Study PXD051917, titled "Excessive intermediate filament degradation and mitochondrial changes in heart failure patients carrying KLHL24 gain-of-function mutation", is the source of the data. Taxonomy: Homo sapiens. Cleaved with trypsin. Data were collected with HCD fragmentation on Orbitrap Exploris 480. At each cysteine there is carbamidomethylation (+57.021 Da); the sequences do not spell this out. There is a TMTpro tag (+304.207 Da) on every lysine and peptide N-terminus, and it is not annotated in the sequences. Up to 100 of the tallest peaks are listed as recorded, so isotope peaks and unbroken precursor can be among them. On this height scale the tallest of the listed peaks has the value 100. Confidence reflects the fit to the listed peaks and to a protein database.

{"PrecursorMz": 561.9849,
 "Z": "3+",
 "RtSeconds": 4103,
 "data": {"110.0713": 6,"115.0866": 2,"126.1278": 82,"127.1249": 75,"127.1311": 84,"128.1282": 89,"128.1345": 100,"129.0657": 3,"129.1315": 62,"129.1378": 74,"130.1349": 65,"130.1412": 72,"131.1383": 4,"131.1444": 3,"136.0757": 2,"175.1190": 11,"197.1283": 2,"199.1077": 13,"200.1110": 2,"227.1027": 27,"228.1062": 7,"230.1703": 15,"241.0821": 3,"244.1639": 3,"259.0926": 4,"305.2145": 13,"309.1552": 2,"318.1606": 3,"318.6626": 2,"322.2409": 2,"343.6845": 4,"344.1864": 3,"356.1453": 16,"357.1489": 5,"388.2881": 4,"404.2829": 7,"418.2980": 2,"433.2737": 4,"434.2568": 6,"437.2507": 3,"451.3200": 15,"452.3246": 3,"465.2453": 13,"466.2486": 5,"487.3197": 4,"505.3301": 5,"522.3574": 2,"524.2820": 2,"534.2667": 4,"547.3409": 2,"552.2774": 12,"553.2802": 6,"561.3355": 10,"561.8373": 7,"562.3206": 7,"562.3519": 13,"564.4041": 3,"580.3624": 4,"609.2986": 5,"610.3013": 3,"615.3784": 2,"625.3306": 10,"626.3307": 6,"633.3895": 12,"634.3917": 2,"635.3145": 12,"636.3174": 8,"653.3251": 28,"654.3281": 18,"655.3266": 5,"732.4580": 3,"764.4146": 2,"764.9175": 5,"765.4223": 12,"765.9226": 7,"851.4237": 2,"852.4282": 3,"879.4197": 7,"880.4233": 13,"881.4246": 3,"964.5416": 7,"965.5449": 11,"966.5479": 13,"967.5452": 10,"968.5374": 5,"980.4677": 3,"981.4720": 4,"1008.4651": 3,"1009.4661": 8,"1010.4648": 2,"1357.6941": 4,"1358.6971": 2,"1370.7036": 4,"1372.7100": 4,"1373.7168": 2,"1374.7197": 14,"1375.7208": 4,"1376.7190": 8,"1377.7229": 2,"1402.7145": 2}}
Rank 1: VTQVENEEK (very likely, 90%)
Calculated monoisotopic mass: 1682.9336 Da; Precursor mass error: -0.4 ppm; Explained intensity: 62%; Protein: Nuclear envelope integral membrane protein 1 (NEMP1, O14524); Observed mass: 1682.933 Da; Residues the ladder does not order: E5-E7
Explained peaks: 451.3200 = y1, 580.3624 = y2, 404.2829 = b1, 505.3301 = b2, 633.3895 = b3, 732.4580 = b4, 562.3519 = y2-H2O, 487.3197 = b2-H2O, 615.3784 = b3-H2O, 305.2145 = cleaved tag, 126.1278 = reporter ion, 127.1249 = reporter ion, 127.1311 = reporter ion, 128.1282 = reporter ion, 128.1345 = reporter ion, 129.1315 = reporter ion, 129.1378 = reporter ion, 130.1349 = reporter ion, 130.1412 = reporter ion, 131.1383 = reporter ion, 131.1444 = reporter ion, 452.3246 = y1 iso1, 634.3917 = b3 iso1